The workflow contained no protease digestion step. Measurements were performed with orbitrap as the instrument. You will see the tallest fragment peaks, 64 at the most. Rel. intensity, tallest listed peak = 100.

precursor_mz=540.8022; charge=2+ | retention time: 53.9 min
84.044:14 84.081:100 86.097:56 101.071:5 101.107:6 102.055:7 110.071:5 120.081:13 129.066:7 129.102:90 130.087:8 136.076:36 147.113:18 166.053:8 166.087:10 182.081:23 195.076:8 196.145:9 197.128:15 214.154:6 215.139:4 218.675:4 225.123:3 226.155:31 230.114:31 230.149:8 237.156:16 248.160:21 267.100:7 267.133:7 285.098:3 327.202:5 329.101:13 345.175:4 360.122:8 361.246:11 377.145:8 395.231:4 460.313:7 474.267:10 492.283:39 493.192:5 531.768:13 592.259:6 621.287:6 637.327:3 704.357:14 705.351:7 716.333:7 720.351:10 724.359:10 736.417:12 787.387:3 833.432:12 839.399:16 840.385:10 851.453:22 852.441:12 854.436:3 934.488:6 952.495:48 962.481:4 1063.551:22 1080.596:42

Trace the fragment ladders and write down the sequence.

A neutral mass of 1079.590 Da follows from the precursor at m/z 540.8022 with charge 2+.

y ladder (C-terminus first), start = water + proton (19.018):
y1 147.113: +128.095 = K
y2 248.160: +101.047 = T
y3 361.246: +113.086 = L/I
y4 460.313: +99.067 = V
y6 736.417: +276.104 = a gap, perhaps E + F
y7 851.453: +115.036 = D
y8 952.495: +101.042 = T
Final y -> MH+: 128.10 = K

Series: b; read from: N-terminus; start: a proton (1.007):
b2 230.149: +229.142 = a gap, perhaps K + T
b3 345.175: +115.026 = D
b5 621.287: +276.112 = a gap, perhaps E + F
b6 720.351: +99.064 = V
b7 833.432: +113.081 = L/I
b8 934.488: +101.056 = T
MH+ less water exceeds the last b ion by 128.10, corresponding to K

Result: KTD[276.112 Da]VLTK, incomplete where a mass is shown. I and L are not distinguished.

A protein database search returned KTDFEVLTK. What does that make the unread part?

276.112: FE, 276.111 by calculation
Calculated mass 1079.586 Da; observed 1079.590 Da.

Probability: 0.99
Assigned peaks: y1 at 147.11 | y2 at 248.16 | y3 at 361.25 | y4 at 460.31 | y6 at 736.42 | y7 at 851.45 | y8 at 952.50 | b2 at 230.15 | b3 at 345.18 | b5 at 621.29 | b6 at 720.35 | b7 at 833.43 | b8 at 934.49 | y1-H2O at 129.10 | y1-NH3 at 130.09 | a1 at 101.11 | parent at 1080.60 | internal TDFE at 493.19 | Imm-E-H2O at 84.04 | Imm-K-NH3 at 84.08 | Imm-L/I at 86.10 | Imm-E at 102.06 | Imm-F at 120.08